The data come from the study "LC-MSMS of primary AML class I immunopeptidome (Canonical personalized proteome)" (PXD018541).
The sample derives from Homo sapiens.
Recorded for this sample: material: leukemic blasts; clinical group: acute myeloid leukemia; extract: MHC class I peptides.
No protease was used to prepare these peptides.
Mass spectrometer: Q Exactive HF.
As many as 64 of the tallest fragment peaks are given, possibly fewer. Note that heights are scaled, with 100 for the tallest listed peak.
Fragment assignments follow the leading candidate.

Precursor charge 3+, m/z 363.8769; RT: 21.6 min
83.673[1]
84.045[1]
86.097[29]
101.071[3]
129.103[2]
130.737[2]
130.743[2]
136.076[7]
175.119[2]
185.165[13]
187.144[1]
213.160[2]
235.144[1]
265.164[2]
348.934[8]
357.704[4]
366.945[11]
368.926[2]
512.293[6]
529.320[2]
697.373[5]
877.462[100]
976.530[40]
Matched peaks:
- 175.119: y1 +R
- 529.320: y4 +PRT
- 265.164: y4^2+
- 357.704: y6^2+ +GQ
- 877.462: y7 +Y
- 976.530: y8 +V
- 213.160: b2 +IV
- 512.293: y4-NH3
- 697.373: y6-NH3
- 185.165: a2
- 84.045: Imm-Q-NH3
- 86.097: Imm-L/I
- 101.071: Imm-Q
- 136.076: Imm-Y
Peptide matches:
- IVYGQPRTR, probability 80%
- VIYGQPRTR, probability 20%
More than one sequence is compatible with the scan.
Measured neutral mass: 1088.609 Da